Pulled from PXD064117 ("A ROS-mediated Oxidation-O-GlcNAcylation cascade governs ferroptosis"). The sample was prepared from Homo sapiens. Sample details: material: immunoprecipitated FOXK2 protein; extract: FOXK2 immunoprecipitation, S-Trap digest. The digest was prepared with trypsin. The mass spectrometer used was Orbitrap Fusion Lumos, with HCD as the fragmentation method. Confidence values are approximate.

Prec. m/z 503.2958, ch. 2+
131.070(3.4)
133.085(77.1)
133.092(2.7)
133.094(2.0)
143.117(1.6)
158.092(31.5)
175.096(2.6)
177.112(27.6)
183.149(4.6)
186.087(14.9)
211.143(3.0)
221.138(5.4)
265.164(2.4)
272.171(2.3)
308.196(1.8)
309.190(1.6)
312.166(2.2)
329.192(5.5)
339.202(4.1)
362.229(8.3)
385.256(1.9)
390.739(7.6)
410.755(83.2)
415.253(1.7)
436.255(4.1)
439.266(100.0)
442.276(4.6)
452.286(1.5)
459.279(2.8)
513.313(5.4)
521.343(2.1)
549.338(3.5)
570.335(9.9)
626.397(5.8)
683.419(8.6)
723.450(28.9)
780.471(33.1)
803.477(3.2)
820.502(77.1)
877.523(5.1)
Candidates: {"[Carbamidomethyl]-GAPPLQLPR": "possible, 60%", "something else": "possible, 40%"}
Neutral mass: 1004.577 Da
Peak annotations:
158.09	a2+
183.15	internal PL-CO
186.09	b2+
211.14	internal PL
272.17	y2+
308.20	internal PPL
339.20	internal PLQ
362.23	y6++
385.26	y3+
410.76	y7++
436.26	internal PPLQ
452.29	internal PLQL
513.31	y4+
549.34	internal PPLQL
626.40	y5+
723.45	y6+
803.48	y7-NH3+
820.50	y7+